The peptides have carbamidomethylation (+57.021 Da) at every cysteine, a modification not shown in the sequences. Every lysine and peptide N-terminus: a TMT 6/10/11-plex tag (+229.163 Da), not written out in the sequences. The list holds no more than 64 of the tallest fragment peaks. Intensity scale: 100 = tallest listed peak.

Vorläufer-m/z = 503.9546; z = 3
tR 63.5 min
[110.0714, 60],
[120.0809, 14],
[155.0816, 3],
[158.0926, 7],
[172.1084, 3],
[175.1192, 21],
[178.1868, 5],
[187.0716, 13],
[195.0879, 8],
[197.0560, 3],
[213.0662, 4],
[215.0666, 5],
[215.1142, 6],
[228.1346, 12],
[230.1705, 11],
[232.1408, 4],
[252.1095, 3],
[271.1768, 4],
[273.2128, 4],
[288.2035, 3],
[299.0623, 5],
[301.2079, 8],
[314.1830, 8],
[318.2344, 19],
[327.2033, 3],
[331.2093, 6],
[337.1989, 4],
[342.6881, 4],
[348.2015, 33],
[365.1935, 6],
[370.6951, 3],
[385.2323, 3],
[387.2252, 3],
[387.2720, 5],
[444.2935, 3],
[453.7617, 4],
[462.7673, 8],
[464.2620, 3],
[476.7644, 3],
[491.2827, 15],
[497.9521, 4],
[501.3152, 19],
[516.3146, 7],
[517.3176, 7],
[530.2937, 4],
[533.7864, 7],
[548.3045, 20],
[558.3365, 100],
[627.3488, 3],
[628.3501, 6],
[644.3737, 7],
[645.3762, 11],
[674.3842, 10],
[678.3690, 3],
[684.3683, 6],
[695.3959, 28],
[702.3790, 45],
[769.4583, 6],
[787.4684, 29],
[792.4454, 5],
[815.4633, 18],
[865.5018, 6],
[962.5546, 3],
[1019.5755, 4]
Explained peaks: {"175.12": "y1 +R", "232.14": "y2 +G", "331.21": "y3 +V", "444.29": "y4 +I", "501.32": "y5 +G", "558.34": "y6 +G", "695.40": "y7 +H", "348.20": "y7 2+", "865.50": "y9 +GL", "962.55": "y10 +P", "1019.58": "y11 +G", "301.21": "b1 +A", "491.28": "b2 +W(+3.99)", "548.30": "b3 +G", "702.38": "b5 +PG", "815.46": "b6 +L", "476.76": "b7 2+ +H", "533.79": "b9 2+ +GG", "158.09": "y1-NH3", "215.11": "y2-NH3", "314.18": "y3-NH3", "678.37": "y7-NH3", "530.29": "b3-H2O", "627.35": "b4-H2O", "684.37": "b5-H2O", "273.21": "a1", "674.38": "a5", "787.47": "a6", "497.95": "precursor-H2O 3+", "155.08": "internal GP", "195.09": "internal HG", "228.13": "internal GGI", "252.11": "internal HGG", "327.20": "internal GGIV", "365.19": "internal GLHG", "110.07": "imm H", "230.17": "tag ion"}
Top candidate: AW(+3.99)GPGLHGGIVGR (fairly confident, 90%)
Chemical formula: C65[13C]4H109N20[15N]O17
Theoretical neutral mass: 1508.8415 Da
Precursor error: +0.3 ppm
Bonds covered: 12 of 12
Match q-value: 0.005
From protein: Filamin-B (FLNB, O75369)
Residues the ladder does not order: none

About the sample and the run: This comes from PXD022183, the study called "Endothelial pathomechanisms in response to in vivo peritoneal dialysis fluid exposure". This one is from Homo sapiens. Peptides were generated by digestion with trypsin. Acquired on Q Exactive with HCD.